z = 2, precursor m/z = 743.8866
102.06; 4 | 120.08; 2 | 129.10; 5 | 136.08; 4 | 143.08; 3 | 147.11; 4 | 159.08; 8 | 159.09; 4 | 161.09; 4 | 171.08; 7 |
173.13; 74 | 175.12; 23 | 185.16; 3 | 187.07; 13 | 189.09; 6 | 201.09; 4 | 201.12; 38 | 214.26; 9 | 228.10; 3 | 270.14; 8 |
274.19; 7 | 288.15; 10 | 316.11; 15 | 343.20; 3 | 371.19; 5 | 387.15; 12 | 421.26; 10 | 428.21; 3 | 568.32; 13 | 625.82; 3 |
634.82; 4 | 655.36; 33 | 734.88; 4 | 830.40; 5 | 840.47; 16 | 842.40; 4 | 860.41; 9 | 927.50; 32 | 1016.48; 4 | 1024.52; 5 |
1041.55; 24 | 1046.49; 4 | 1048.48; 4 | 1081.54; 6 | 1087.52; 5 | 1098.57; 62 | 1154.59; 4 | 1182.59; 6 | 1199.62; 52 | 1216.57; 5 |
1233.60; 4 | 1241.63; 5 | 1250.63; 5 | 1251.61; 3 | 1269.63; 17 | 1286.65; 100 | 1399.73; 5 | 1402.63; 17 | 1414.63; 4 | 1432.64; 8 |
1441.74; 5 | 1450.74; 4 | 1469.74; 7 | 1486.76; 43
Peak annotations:
120.08 → imm. F
159.08 → int TG
161.09 → int ST-CO
171.08 → int ST-H2O
173.13 → a2
175.12 → y1
189.09 → int ST
201.12 → b2
270.14 → b3-H2O
274.19 → y2
288.15 → b3
371.19 → b4-H2O
421.26 → y3
428.21 → b5-H2O
568.32 → y4
634.82 → y11-H2O(2+)
655.36 → y5
734.88 → p-H2O(2+)
840.47 → y6
927.50 → y7
1024.52 → y8-NH3
1041.55 → y8
1081.54 → y9-NH3
1098.57 → y9
1182.59 → y10-NH3
1199.62 → y10
1269.63 → y11-NH3
1286.65 → y11
1399.73 → y12
1486.76 → p
Ranked matches:
* SLSTGNSK[Carbamidomethyl]SFFVR (probable)
Mods: carbamidomethylation on K8
Monoisotopic mass: 1485.7576 Da
Error: +0.7 ppm
Bonds covered: 12 of 12
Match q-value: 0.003
Order not fixed by the main ion series: none

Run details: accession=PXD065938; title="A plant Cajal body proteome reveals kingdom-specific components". In terms of species, the sample is from Nicotiana benthamiana. Recorded for this sample: material: leaf; extract: streptavidin-enriched biotinylated proteins; treatment: biotin labelling; method: Q Exactive HF, top7; pooled peak list. The proteins were cleaved with trypsin. Peaks come from MaxQuant's processed lists, in which most multiply charged fragments are given as 1+.